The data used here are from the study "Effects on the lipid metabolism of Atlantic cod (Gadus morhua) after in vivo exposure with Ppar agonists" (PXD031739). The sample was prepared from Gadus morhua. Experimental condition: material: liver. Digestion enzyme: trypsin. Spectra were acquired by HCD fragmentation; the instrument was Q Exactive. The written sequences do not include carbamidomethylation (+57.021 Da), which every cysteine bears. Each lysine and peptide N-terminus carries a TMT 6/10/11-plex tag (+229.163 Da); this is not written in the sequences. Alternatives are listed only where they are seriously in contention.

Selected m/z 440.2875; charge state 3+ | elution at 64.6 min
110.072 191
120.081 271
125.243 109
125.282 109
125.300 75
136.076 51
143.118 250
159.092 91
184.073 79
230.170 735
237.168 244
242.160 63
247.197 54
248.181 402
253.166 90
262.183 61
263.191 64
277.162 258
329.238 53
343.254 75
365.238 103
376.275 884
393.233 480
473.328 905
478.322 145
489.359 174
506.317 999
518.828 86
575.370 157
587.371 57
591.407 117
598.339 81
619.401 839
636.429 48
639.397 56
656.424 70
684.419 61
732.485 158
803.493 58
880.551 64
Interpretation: YLLLNPK - near certain, 99%
PTMs: only the fixed ones
Elemental formula: C58[13C]8H109N11[15N]2O14
Error: -1.5 ppm
Precursor neutral mass: 1317.841 Da
Peak assignments: {"506.317": "b2", "473.328": "y2", "376.275": "y1", "619.401": "b3", "230.170": "cleaved tag", "393.233": "b1", "237.168": "y2^2+", "732.485": "b4", "478.322": "a2", "591.407": "a3", "365.238": "a1", "587.371": "y3", "136.076": "imm Y"}